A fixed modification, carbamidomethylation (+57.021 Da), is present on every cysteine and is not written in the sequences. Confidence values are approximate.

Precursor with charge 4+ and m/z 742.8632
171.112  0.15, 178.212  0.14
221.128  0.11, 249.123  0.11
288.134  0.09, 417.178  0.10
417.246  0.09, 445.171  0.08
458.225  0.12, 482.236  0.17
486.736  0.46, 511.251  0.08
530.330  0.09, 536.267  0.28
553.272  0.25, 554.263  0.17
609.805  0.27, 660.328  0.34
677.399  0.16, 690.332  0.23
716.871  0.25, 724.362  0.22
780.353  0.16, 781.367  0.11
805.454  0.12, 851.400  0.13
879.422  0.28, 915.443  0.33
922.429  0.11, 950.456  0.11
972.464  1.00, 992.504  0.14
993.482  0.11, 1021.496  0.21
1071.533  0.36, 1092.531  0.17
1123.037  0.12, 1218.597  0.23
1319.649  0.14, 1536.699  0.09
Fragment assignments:
y(9)	972.464
y(9)++	486.736
y(10)	1071.533
y(12)++	660.328
y(8)	915.443
y(10)++	536.267
y(11)++	609.805
y(5)	553.272
y(13)++	716.871
y(11)	1218.597
y(6)	690.332
b(7)	724.362
b(10)	1021.496
y(4)	482.236
b(11)	1092.531
b(2)	171.112
y(12)	1319.649
y(8)++	458.225
y(21)++	1123.037
b(9)	950.456
TF-CO internal	221.128
TF internal	249.123
b(15)	1536.699
b(10)++	511.251
AN[Ammonia-loss]FE internal	445.171
Plausible peptides: {"AVDTVHTPEAAAN[Ammonia-loss]FELTFVGPQHAGSYR": "70%"}
Measured neutral mass: 2967.424 Da

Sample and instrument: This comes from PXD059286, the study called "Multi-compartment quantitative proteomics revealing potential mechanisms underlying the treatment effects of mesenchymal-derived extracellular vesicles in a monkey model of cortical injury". The sample was obtained from Macaca mulatta. The sample: material: depleted plasma; health: cortical injury of primary motor cortex; time: 14 days after injury (before second infusion). Digestion protease: trypsin. Spectra were acquired by HCD fragmentation; the instrument was Orbitrap Fusion Lumos.